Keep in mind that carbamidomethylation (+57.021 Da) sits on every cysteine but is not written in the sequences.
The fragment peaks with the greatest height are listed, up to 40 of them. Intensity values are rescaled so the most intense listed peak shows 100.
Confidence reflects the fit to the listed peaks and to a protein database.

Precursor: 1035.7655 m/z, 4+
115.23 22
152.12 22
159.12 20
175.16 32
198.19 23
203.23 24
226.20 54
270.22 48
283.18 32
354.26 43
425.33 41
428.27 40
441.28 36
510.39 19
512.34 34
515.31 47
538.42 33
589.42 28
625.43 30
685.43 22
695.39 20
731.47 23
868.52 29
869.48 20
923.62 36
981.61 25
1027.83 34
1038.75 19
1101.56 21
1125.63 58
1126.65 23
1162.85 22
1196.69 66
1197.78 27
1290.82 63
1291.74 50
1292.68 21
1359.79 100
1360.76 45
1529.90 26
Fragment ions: 515.31 y4, 731.47 y6, 868.52 y7, 981.61 y8, 1290.82 y11, 695.39 y12 2+, 1101.56 y30 3+, 1162.85 y32 3+, 203.23 b2, 510.39 b5-NH3, 175.16 a2, 1038.75 y28-H2O 3+ or y18-H2O 2+, 869.48 y7 isotope, 1291.74 y11 isotope
Interpretation: SDVPQGAAILGAISGAHHVHQM[Oxidation]AEHYGVPVILHTDHCAK
How sure: strong
Alternatives: -
Monoisotopic mass: 4139.0218 Da; Error: +2.7 ppm; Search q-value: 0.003; Precursor neutral mass: 4139.033 Da; Order not fixed by the main ion series: S1-D2, V3-A7, A8-I9, L10-G27, P29-I31, T34-D35, H36-K39

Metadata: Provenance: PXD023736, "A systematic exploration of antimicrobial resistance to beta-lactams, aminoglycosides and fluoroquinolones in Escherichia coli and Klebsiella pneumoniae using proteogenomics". Sample species: Escherichia coli. Sample conditions: material: cell pellet; medium: Mueller-Hinton II broth; time: overnight culture. Protein digestion was performed with trypsin. The measurements used Orbitrap Fusion Lumos as the mass spectrometer and HCD for fragmentation. Low-resolution MS/MS; allow 0.5 m/z on fragment masses.